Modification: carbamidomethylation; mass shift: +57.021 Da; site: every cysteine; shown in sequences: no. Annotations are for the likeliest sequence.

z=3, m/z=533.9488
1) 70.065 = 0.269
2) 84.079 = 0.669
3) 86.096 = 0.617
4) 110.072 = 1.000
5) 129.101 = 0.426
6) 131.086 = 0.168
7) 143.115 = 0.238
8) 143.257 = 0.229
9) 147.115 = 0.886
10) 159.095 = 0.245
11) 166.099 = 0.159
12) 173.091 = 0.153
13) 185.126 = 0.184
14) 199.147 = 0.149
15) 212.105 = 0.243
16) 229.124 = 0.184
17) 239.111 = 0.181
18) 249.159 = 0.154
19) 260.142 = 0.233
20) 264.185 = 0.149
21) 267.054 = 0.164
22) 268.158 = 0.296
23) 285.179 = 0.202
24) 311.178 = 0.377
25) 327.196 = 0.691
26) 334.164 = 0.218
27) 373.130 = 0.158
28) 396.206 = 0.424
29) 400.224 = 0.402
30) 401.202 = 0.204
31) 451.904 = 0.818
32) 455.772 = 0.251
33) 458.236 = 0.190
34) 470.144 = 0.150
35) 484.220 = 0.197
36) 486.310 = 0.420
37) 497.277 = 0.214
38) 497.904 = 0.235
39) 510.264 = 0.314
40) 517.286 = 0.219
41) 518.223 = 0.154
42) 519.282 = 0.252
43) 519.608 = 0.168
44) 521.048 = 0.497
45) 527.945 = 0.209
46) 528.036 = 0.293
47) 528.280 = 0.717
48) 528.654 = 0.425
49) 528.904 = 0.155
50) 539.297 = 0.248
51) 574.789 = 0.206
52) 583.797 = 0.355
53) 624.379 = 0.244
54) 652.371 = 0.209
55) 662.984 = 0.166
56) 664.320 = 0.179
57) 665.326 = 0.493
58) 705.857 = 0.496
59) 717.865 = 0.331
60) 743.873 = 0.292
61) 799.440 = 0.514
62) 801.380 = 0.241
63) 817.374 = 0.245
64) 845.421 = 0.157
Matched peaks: 147.115 -> y1 +K; 664.320 -> y5; 801.380 -> y6 +H; 401.202 -> y6++; 743.873 -> y12++; 539.297 -> b5; 652.371 -> b6 +L; 799.440 -> b7 +F; 400.224 -> b7++; 519.282 -> b9++ +HT; 583.797 -> b10++ +E; 129.101 -> y1-H2O; 510.264 -> b9-H2O++; 574.789 -> b10-H2O++; 624.379 -> a6; 527.945 -> precursor-H2O+++; 528.280 -> precursor-NH3+++; 311.178 -> internal RPG; 518.223 -> internal TEWT; 70.065 -> immonium P; 84.079 -> immonium K-NH3; 86.096 -> immonium L/I; 110.072 -> immonium H; 159.095 -> immonium W
Best match: IDRPGLFHTEWTK - 99%
PTMs: none | Explained intensity: 46% | Residues the ladder does not order: D2-G5, W11-T12

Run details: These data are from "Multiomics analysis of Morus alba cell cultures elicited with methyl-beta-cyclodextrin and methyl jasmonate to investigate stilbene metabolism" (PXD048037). The sample comes from Morus alba. Conditions of this sample: material: suspension culture cells; extract: total protein, phenol extraction, tryptic digest; time: 72 h. Protease: trypsin. The mass spectrometer used was 6550 iFunnel Q-TOF LC/MS, with CID as the fragmentation method.